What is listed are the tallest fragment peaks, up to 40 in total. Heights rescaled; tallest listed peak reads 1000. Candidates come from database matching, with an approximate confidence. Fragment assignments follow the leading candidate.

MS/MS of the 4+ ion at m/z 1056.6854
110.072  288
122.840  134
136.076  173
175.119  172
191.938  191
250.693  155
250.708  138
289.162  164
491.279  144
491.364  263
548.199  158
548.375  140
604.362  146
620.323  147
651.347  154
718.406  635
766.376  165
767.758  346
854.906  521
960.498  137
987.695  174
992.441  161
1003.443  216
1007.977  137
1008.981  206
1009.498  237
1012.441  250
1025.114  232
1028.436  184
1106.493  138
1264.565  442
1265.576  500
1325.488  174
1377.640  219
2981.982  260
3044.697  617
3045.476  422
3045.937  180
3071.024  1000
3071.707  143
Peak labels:
- y1 +R, 175.119
- y2 +N, 289.162
- y10, 1106.493
- y12 +GT, 1264.565
- y13 +L, 1377.640
- y16++ +PPH, 854.906
- b3 +[+304.2071]-AED, 620.323
- immonium H, 110.072
- y12 isotope, 1265.576
Top hit: [+304.2071]-AEDM[+15.9949]LS[+79.9663]EDTDADHGSDTGTS[+79.9663]PPHLGTC[+57.0215]GLATGEENR
Estimated confidence: 20%
Alternatives: [+304.2071]-AEDM[+15.9949]LSEDTDADHGS[+79.9663]DTGTS[+79.9663]PPHLGTC[+57.0215]GLATGEENR 10%; [+304.2071]-AEDM[+15.9949]LSEDT[+79.9663]DADHGSDTGTS[+79.9663]PPHLGTC[+57.0215]GLATGEENR 5%; [+304.2071]-AEDM[+15.9949]LSEDTDADHGSDT[+79.9663]GTS[+79.9663]PPHLGTC[+57.0215]GLATGEENR 5%; none of these 60%
Observed mass: 4222.712 Da

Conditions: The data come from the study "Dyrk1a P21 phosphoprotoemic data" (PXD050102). The sample was obtained from Mus musculus. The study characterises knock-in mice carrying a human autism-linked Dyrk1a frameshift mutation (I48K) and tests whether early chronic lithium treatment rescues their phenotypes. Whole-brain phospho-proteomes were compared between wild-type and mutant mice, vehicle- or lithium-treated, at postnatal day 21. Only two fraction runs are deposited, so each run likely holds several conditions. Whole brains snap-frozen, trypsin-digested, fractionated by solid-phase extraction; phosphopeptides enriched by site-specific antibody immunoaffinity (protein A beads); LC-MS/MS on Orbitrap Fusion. Experimental condition: material: whole brain; time: postnatal day 21; extract: phosphopeptide immunoaffinity enrichment. The digest was prepared with trypsin. Mass spectrometer Orbitrap Fusion, fragmentation HCD.